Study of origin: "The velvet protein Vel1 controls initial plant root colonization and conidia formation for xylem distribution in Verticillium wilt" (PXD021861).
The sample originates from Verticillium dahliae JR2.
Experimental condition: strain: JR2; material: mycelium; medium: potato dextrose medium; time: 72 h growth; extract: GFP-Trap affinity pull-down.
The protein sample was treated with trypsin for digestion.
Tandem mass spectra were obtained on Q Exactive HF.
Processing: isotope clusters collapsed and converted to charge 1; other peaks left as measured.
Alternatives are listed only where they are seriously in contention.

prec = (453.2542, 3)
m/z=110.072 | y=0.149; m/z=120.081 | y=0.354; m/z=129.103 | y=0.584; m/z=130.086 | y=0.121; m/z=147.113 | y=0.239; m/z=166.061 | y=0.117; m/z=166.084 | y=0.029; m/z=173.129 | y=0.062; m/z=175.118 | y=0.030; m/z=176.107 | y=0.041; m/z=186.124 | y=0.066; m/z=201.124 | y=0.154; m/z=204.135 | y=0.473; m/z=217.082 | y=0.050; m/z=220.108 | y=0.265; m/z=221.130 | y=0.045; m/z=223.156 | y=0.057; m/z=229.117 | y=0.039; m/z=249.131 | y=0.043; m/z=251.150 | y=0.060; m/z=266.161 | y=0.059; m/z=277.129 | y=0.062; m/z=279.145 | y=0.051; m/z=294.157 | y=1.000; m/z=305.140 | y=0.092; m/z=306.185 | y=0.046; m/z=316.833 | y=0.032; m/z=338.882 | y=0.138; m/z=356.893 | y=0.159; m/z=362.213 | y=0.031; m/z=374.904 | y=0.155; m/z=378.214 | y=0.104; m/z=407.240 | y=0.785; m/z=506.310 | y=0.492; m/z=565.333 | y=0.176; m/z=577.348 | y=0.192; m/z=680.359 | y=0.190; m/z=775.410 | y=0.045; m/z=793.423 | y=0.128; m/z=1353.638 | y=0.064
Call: [Carbamidomethyl]-VHIVATDIFTGK, moderate, 65%; VH[Carbamidomethyl]IVATDIFTGK, very low, 5%
Measured neutral mass: 1356.741 Da
Fragment assignments for the first candidate:
m/z=110.072 | y=0.149 | ion=imm. H; m/z=120.081 | y=0.354 | ion=imm. F; m/z=129.103 | y=0.584 | ion=a1; m/z=130.086 | y=0.121 | ion=y1-NH3; m/z=147.113 | y=0.239 | ion=y1; m/z=166.061 | y=0.117 | ion=?; m/z=166.084 | y=0.029 | ion=?; m/z=173.129 | y=0.062 | ion=?; m/z=175.118 | y=0.030 | ion=?; m/z=176.107 | y=0.041 | ion=?; m/z=186.124 | y=0.066 | ion=y2-H2O; m/z=201.124 | y=0.154 | ion=int. DI-CO; m/z=204.135 | y=0.473 | ion=y2; m/z=217.082 | y=0.050 | ion=int. TD; m/z=220.108 | y=0.265 | ion=?; m/z=221.130 | y=0.045 | ion=?; m/z=223.156 | y=0.057 | ion=int. HI-CO; m/z=229.117 | y=0.039 | ion=int. DI; m/z=249.131 | y=0.043 | ion=?; m/z=251.150 | y=0.060 | ion=int. HI; m/z=266.161 | y=0.059 | ion=a2; m/z=277.129 | y=0.062 | ion=?; m/z=279.145 | y=0.051 | ion=?; m/z=294.157 | y=1.000 | ion=b2; m/z=305.140 | y=0.092 | ion=?; m/z=306.185 | y=0.046 | ion=?; m/z=316.833 | y=0.032 | ion=?; m/z=338.882 | y=0.138 | ion=?; m/z=356.893 | y=0.159 | ion=?; m/z=362.213 | y=0.031 | ion=?; m/z=374.904 | y=0.155 | ion=?; m/z=378.214 | y=0.104 | ion=?; m/z=407.240 | y=0.785 | ion=b3; m/z=506.310 | y=0.492 | ion=b4; m/z=565.333 | y=0.176 | ion=y5; m/z=577.348 | y=0.192 | ion=b5; m/z=680.359 | y=0.190 | ion=y6; m/z=775.410 | y=0.045 | ion=b7-H2O; m/z=793.423 | y=0.128 | ion=b7; m/z=1353.638 | y=0.064 | ion=?